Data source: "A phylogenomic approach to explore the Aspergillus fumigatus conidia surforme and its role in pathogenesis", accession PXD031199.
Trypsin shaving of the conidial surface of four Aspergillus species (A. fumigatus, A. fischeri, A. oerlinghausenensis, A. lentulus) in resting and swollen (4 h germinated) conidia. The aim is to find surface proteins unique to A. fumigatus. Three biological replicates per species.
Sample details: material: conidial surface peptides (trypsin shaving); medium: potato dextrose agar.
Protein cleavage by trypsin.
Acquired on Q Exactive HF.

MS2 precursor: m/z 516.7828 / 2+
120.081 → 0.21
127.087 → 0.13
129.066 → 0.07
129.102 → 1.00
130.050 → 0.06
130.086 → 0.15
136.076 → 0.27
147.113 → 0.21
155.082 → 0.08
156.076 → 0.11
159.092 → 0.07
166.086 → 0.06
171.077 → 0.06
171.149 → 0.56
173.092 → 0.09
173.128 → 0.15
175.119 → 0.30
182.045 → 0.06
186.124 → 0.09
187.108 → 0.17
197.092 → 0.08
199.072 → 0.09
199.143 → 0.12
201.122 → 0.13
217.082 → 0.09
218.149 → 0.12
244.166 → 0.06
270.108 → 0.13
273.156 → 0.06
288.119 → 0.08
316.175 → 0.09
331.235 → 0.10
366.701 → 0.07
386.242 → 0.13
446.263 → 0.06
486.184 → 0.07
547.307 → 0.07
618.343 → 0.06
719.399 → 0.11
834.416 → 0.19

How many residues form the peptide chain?
Number of residues: 10.

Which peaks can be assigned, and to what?
129.10	y1-H2O
171.15	a2
147.11	y1
834.42	y8
130.09	y1-NH3
270.11	int(DTA-H2O)
201.12	y2-NH3
218.15	y2
199.14	b2
719.40	y7
331.24	y3
288.12	int(DTA)
547.31	y5
446.26	y4
618.34	y6

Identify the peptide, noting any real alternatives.
VVDTATDLAK
Certainty: 99%
Alternatives: none

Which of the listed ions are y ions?
y1, y2, y3, y4, y5, y6, y7 and y8.